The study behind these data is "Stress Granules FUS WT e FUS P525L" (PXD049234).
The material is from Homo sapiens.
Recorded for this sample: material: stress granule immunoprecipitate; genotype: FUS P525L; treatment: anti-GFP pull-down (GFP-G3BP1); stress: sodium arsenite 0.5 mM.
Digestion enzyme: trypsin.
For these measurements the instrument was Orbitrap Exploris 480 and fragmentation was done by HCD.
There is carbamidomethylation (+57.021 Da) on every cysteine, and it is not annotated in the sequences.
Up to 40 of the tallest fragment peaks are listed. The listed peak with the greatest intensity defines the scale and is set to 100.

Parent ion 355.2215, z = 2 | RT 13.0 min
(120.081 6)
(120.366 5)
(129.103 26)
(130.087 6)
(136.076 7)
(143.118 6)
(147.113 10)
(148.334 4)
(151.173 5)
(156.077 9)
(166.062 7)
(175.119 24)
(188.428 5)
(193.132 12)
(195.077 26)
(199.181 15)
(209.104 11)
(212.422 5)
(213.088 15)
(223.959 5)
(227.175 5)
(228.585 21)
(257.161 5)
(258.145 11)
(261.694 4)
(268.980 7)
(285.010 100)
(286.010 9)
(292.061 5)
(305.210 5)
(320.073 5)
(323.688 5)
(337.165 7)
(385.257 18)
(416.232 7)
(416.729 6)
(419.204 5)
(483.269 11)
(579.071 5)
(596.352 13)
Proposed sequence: LLGGPPR (85%); alternatively none of these (15%)
PTMs: none | Elemental formula: C32H56N10O8 | Theoretical neutral mass: 708.4283 Da | Precursor mass error: +0.3 ppm | Protein: Metaxin-1 (MTX1, Q13505) | Location: 2-8 | Taxon: Homo sapiens | Neutral mass: 708.428 Da
Assigned peaks:
y1	175.119
y5	483.269
y6	596.352
b2	227.175
a2	199.181